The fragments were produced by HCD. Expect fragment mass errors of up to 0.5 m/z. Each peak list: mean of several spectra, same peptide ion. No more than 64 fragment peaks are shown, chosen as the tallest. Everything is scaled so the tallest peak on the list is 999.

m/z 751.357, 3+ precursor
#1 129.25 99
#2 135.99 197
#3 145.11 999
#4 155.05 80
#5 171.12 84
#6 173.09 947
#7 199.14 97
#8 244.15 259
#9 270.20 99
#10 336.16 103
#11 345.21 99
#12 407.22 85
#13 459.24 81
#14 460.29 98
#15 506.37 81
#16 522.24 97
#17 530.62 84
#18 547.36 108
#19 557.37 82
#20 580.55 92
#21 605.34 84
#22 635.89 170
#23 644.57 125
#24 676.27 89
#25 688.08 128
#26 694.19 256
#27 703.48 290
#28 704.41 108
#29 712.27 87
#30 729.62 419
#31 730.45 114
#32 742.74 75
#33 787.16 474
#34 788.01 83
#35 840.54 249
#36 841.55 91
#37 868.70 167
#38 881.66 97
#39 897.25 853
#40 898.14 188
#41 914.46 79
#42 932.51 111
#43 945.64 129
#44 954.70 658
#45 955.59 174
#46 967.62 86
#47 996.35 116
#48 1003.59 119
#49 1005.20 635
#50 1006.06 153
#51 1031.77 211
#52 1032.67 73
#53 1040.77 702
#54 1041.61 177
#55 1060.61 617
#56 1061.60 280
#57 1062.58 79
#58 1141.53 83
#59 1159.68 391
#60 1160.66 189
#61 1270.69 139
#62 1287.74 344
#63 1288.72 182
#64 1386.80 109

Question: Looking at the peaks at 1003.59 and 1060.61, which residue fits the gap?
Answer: The step is 57.02; glycine (G) has residue mass 57.02 and matches it.

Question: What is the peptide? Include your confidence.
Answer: TAATDGYDAVQVGYHGVREDK
Est. probability: 0.99

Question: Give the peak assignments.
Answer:
129.25: y1-H2O
145.11: a2
173.09: b2
244.15: b3
345.21: b4
460.29: b5
547.36: y4
580.55: y10^2+
644.57: y11^2+
694.19: y12^2+ or y19^3+
703.48: y6
704.41: y6 13C
729.62: y13^2+
787.16: y14^2+
840.54: y7
841.55: y7 13C
868.70: y15^2+
897.25: y16^2+
945.64: y17-H2O^2+
954.70: y17^2+
996.35: b19^2+ or y18-H2O^2+
1003.59: y8
1005.20: y18^2+
1031.77: y19-H2O^2+
1040.77: y19^2+
1060.61: y9
1061.60: y9 13C
1159.68: y10
1160.66: y10 13C
1270.69: y11-NH3
1287.74: y11
1288.72: y11 13C
1386.80: y12

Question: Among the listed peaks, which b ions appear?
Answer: b2, b3, b4 and b5.

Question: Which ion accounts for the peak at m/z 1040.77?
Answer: The peak at m/z 1040.77 is the ion y19^2+, which here means the last 19 residues (ATDGYDAVQVGYHGVREDK), charge 2+.

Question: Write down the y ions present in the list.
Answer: y4, y6, y7, y8, y9, y10, y11, y12, y13, y14, y15, y16, y17, y18 and y19.

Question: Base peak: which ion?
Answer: Assignment for m/z 145.11: a2, i.e. the first 2 residues (TA), charge 1+, minus CO.